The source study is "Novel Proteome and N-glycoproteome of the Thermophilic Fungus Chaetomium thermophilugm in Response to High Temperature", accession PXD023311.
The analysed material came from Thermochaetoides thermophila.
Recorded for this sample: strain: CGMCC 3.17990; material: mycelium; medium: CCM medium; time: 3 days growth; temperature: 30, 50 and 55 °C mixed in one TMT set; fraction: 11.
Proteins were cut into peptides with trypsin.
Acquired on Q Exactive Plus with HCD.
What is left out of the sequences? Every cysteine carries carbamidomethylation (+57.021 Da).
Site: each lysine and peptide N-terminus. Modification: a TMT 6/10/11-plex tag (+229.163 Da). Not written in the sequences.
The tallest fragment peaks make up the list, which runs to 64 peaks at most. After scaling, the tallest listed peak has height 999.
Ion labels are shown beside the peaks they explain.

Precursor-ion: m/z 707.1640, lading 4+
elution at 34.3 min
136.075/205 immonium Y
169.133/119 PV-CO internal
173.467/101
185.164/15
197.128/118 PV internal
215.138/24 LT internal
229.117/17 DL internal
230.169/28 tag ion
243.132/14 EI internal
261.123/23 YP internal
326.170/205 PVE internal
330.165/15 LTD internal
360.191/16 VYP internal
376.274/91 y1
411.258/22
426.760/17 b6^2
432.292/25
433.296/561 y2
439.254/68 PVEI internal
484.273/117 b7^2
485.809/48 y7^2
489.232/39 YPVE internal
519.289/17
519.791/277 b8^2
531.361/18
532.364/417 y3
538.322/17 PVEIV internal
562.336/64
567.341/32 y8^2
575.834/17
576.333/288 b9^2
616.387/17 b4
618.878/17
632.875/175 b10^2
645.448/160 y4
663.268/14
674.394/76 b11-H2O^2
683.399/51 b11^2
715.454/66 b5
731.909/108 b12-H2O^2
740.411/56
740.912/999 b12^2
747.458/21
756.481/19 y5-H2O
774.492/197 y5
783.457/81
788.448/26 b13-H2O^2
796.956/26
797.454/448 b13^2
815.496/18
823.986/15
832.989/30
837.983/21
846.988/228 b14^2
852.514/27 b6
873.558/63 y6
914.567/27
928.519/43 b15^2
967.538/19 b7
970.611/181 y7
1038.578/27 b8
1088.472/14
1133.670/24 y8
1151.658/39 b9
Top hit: TLTAVHDAILTDLVYPVEIVGK (confidence 99%)
Modified residues: only the fixed ones
Formula: C125[13C]8H219N27[15N]2O37
Calculated mass: 2824.6356 Da
Bond coverage: 18 of 21
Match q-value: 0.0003
Taxon: Chaetomium thermophilum